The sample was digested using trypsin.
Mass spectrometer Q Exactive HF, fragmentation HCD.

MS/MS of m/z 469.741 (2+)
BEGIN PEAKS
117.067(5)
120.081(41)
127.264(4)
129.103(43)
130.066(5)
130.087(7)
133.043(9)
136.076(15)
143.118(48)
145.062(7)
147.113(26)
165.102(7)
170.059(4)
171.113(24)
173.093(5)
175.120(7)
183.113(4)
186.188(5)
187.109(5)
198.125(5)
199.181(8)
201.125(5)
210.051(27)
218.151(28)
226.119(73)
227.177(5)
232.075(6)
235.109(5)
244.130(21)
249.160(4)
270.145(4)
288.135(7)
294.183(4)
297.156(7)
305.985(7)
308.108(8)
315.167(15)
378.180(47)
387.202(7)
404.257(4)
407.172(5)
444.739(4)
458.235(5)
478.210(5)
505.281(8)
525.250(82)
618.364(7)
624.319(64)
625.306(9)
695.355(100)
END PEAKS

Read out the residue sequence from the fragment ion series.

Neutral precursor mass: 937.467 Da, from m/z 469.741 at charge 2+.

Here is the y series, read from the C-terminus and starting from water plus a proton (19.018):
y1 147.113: +128.095 = K
y2 218.151: +71.038 = A
y3 378.180: +160.029 = C(+57.02)
y4 525.250: +147.070 = F
y5 624.319: +99.069 = V
y6 695.355: +71.036 = A
From the final y ion to the whole peptide (MH+): 243.12 = perhaps D + K, or G + W, or R + S (order unknown)

b-ion series, N-terminus onward, starting at 1.007 (a proton):
b2 145.062: +144.055 = perhaps G + S (order unknown)
b3 244.130: +99.068 = V
b4 315.167: +71.037 = A

Result: {144.055}VAVFC[Carbamidomethyl]AK, incomplete where a mass is shown.

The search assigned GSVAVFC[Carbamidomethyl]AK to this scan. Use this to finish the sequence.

144.055 Da is GS, whose residues add up to 144.053.
Its calculated mass is 937.469 Da, and the precursor gives 937.467.

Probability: 99%
Interpreted peaks:
mz,ion
117.067,a(2)
120.081,Imm-F
129.103,y(1)-H2O
130.087,y(1)-NH3
133.043,Imm-C(cam)
143.118,VA-CO internal
145.062,b(2)
147.113,y(1)
171.113,VA internal
187.109,SV internal
201.125,y(2)-NH3
218.151,y(2)
226.119,b(3)-H2O
232.075,C[Carbamidomethyl]A internal
244.130,b(3)
297.156,b(4)-H2O
308.108,FC[Carbamidomethyl] internal
315.167,b(4)
378.180,y(3)
478.210,AVFC[Carbamidomethyl] internal
525.250,y(4)
624.319,y(5)
695.355,y(6)